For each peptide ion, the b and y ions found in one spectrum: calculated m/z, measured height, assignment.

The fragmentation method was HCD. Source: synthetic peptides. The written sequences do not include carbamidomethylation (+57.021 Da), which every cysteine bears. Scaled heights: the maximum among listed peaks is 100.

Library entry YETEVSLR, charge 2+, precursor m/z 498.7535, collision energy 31
175.119 | 8 y1+
288.203 | 2 y2+
293.113 | 28 b2+
352.701 | 1 y6++
375.235 | 15 y3+
394.161 | 2 b3+
474.303 | 26 y4+
603.346 | 18 y5+
704.394 | 100 y6+
833.436 | 23 y7+

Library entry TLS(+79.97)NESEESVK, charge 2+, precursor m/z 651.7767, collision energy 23
147.113 | 11 y1+
215.139 | 48 b2+
246.181 | 3 y2+
333.213 | 12 y3+
382.137 | 5 b3+
462.256 | 9 y4+
591.298 | 7 y5+
601.253 | 8 y10++
625.223 | 8 b5+
678.330 | 29 y6+
712.255 | 2 b6+
807.373 | 11 y7+
841.298 | 2 b7+
921.416 | 14 y8+
1088.414 | 100 y9+

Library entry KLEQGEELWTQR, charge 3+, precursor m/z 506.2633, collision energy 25
175.119 | 5 y1+
202.616 | 3 y3++
242.186 | 2 b2+
295.656 | 17 y4++
303.178 | 11 y2+
343.179 | 3 b6++
352.198 | 7 y5++
371.229 | 5 b3+
404.225 | 71 y3+
407.701 | 6 b7++
464.243 | 2 b8++
499.287 | 5 b4+
556.309 | 6 b5+
557.282 | 3 b9++
590.305 | 100 y4+
685.352 | 33 b6+
703.389 | 17 y5+
814.394 | 68 b7+
832.431 | 7 y6+
927.478 | 36 b8+
1113.557 | 1 b9+

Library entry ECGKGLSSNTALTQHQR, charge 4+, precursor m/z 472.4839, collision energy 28
175.119 | 29 y1+
290.081 | 6 b2+
303.178 | 31 y2+
335.175 | 37 y5++
391.717 | 67 y6++
427.236 | 72 y7++
440.236 | 60 y3+
477.759 | 73 y8++
533.285 | 31 y15+++
534.781 | 47 y9++
568.295 | 41 y4+
578.297 | 41 y10++
621.813 | 26 y11++
669.343 | 100 y5+
706.866 | 17 y13++
782.427 | 53 y6+
853.464 | 20 y7+

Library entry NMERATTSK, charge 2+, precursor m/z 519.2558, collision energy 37
147.113 | 100 y1+
234.145 | 89 y2+
246.091 | 21 b2+
332.193 | 8 y6++
335.193 | 22 y3+
352.163 | 4 b6++
375.133 | 7 b3+
396.714 | 6 y7++
436.240 | 4 y4+
462.234 | 28 y8++
507.277 | 11 y5+
531.234 | 20 b4+
602.271 | 13 b5+
663.378 | 15 y6+
703.319 | 35 b6+
792.421 | 67 y7+
804.367 | 43 b7+
891.399 | 41 b8+
923.461 | 20 y8+

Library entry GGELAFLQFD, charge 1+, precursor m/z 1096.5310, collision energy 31
115.050 | 8 b2+
134.045 | 19 y1+
244.093 | 55 b3+
281.113 | 16 y2+
357.177 | 59 b4+
409.172 | 16 y3+
428.214 | 90 b5+
522.256 | 7 y4+
575.282 | 100 b6+
688.366 | 35 b7+
816.425 | 15 b8+
963.493 | 6 b9+

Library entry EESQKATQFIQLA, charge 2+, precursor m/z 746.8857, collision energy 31
203.139 | 75 y2+
259.092 | 29 b2+
331.198 | 50 y3+
451.714 | 21 b8++
525.249 | 71 b9++
581.791 | 36 b10++
673.315 | 36 b6+
702.362 | 29 b12++
774.363 | 39 b7+
902.421 | 75 b8+
1049.490 | 100 b9+
1162.574 | 75 b10+
1290.632 | 50 b11+